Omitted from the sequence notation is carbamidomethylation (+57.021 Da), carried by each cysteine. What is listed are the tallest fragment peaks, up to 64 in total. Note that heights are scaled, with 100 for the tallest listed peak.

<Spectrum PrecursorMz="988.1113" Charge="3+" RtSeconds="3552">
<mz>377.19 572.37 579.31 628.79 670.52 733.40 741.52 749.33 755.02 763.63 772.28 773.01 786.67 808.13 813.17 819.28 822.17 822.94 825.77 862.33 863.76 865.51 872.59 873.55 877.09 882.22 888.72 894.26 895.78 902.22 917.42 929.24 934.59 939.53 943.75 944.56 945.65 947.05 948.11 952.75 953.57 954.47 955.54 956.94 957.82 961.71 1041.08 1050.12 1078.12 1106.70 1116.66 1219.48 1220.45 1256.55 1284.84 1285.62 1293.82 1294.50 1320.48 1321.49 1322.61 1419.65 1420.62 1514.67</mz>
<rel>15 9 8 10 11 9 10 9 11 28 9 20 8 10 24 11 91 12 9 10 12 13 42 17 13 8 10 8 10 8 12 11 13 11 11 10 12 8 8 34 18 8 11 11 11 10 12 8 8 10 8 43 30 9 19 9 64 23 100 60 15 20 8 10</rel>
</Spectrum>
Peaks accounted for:
808.13,y7
865.51,y8
1219.48,y12
1320.48,y13
1419.65,y14
733.40,b6
572.37,b10++
1256.55,b11
628.79,b11++
772.28,b13++
822.17,b14++
872.59,b15++
1078.12,b20++
1106.70,b21++
763.63,b13-H2O++
377.19,y3 or b3
1284.84,b24-H2O++ or y24-H2O++
1293.82,y24++ or b24++
1220.45,y12 M+1
1321.49,y13 M+1
1420.62,y14 M+1
Possible peptides:
1. TCDIKDPAQNITWVTPEGAGGPNYPNM[+15.9949] (confidence 0.85)
Modifications: oxidation on M27
Formula: C127H192N34O44S2
Precursor mass error: -5.1 ppm
Intensity explained: 54%
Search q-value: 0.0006

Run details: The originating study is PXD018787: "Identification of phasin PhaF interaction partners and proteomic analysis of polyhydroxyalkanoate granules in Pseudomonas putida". The analysed material came from Pseudomonas putida KT2440. The sample: strain: KT2440; material: soluble cell lysate, Ni-Sepharose eluate; treatment: His6-PhaF bait pull-down; medium: M63 nitrogen-limited minimal medium with 15 mM sodium octanoate; time: 24 hours; extract: Ni-Sepharose affinity elution. Peptides were produced with trypsin as the protease. Which instrument and fragmentation? LTQ Orbitrap Velos and CID. The fragment scans are low resolution (about ±0.5 m/z).